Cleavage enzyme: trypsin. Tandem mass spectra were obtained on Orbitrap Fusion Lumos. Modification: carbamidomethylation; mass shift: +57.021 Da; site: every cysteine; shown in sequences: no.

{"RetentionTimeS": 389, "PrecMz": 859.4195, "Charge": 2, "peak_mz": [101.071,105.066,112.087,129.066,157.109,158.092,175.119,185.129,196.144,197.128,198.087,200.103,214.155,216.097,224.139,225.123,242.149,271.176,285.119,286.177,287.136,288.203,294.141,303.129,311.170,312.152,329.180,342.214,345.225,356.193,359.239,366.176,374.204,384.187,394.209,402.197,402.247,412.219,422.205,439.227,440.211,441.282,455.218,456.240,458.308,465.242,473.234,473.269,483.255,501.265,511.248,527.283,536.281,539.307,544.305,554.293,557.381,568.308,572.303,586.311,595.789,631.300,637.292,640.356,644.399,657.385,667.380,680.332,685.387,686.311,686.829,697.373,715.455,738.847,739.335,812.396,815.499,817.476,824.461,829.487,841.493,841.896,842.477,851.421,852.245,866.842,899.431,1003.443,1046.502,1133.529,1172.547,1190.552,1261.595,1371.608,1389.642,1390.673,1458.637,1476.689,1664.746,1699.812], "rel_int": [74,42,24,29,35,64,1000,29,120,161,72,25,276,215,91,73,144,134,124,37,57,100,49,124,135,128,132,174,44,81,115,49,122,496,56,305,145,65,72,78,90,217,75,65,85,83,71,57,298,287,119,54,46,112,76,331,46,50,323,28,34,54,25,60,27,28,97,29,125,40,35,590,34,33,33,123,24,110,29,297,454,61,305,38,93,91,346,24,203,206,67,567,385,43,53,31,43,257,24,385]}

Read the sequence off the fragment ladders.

Precursor (2+) at m/z 859.4195: neutral mass 1716.824 Da.

y ions in order from the C-terminus, measured from water plus a proton (19.018):
y1 175.119: +156.101 = R
y2 288.203: +113.084 = L/I
y3 345.225: +57.022 = G
y4 402.247: +57.022 = G
y5 539.307: +137.060 = H
y6 640.356: +101.049 = T
y7 697.373: +57.017 = G
y8 812.396: +115.023 = D
y9 899.431: +87.035 = S
y10 1046.502: +147.071 = F
y11 1133.529: +87.027 = S
y12 1190.552: +57.023 = G
y13 1261.595: +71.043 = A
y14 1389.642: +128.047 = Q
y15 1476.689: +87.047 = S
Last y -> MH+ (whole peptide): 241.14 = a gap, perhaps L/I + Q

b series, N-terminal residue first, counted from a proton (1.007):
b2 242.149: +241.142 = a gap, perhaps L/I + Q
b3 329.180: +87.031 = S

These steps get as far as [gap 241.142]SQAGSFSDGTHGGLR, leaving the gaps open. Each L may be isoleucine.

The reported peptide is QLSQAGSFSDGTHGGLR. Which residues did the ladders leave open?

- QL: calculated 241.143, observed 241.142
Its calculated mass is 1716.818 Da, and the precursor gives 1716.824.

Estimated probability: 99%
Marked peaks:
  175.119 y(1) +R
  288.203 y(2) +L
  345.225 y(3) +G
  402.247 y(4) +G
  539.307 y(5) +H
  640.356 y(6) +T
  697.373 y(7) +G
  812.396 y(8) +D
  899.431 y(9) +S
  1046.502 y(10) +F
  1133.529 y(11) +S
  1190.552 y(12) +G
  595.789 y(12)++
  1261.595 y(13) +A
  631.300 y(13)++
  1389.642 y(14) +Q
  1476.689 y(15) +S
  738.847 y(15)++
  242.149 b(2) +QL
  329.180 b(3) +S
  157.109 y(1)-H2O
  158.092 y(1)-NH3
  271.176 y(2)-NH3
  1172.547 y(12)-H2O
  686.311 y(14)-H2O++
  224.139 b(2)-H2O
  225.123 b(2)-NH3
  311.170 b(3)-H2O
  312.152 b(3)-NH3
  439.227 b(4)-H2O
  440.211 b(4)-NH3
  511.248 b(5)-NH3
  1003.443 b(10)-H2O
  101.071 a(1)
  214.155 a(2)
  129.066 internal-AG
  198.087 internal-SQ-H2O
  200.103 internal-QA
  216.097 internal-SQ
  287.136 internal-SQA
  112.087 imm R-NH3